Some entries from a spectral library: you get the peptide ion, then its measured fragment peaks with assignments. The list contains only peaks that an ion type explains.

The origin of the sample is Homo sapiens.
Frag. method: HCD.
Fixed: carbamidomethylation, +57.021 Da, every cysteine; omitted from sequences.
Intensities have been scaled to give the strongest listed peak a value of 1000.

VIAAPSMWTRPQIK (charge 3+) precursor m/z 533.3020
115.087;38 = internal-AA-CO
129.103;97 = y1-H2O
130.087;70 = y1-NH3
143.082;38 = internal-AA
147.113;111 = y1
157.098;77 = internal-PS-CO
159.092;39 = imm W
167.082;84 = internal-PS-H2O
185.092;129 = internal-PS
185.130;55 = internal-IA
185.165;1000 = a2
213.160;320 = b2
226.119;58 = internal-PQ
260.197;44 = y2
284.197;111 = b3
298.122;105 = internal-PSM-H2O
316.133;62 = internal-PSM
339.204;32 = internal-PQI
485.309;163 = y4
530.294;70 = y8++
573.808;67 = y9++
613.332;51 = y10-H2O++
613.827;53 = y10-NH3++
622.336;599 = y10++
641.414;85 = y5
657.856;64 = y11++
658.356;65 = y11++ iso1
693.373;124 = y12++
742.459;260 = y6
759.363;70 = internal-PSMWTR
911.518;43 = y7-NH3
928.537;329 = y7
1059.579;180 = y8
1146.612;183 = y9
1243.669;69 = y10
ID confidence: 99%

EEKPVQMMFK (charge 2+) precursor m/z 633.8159
120.081;95 = imm F
129.102;1000 = y1-H2O
130.087;92 = y1-NH3
147.113;140 = y1
231.098;88 = a2
241.082;50 = b2-H2O
259.093;19 = b2
276.171;21 = y2-H2O
294.181;160 = y2
325.187;153 = internal-PVQ
425.221;79 = y3
440.724;46 = y7++
456.226;146 = internal-PVQM
466.228;24 = b4-H2O
504.774;112 = y8++
556.261;115 = y4
565.302;23 = b5-H2O
587.272;103 = internal-PVQMM
624.810;346 = prec-H2O++
667.295;58 = y5-NH3
684.323;100 = y5
693.357;20 = b6-H2O
734.340;82 = internal-PVQMMF
783.387;63 = y6
824.395;59 = b7-H2O
880.440;870 = y7
955.434;26 = b8-H2O
1008.532;61 = y8
ID confidence: 99%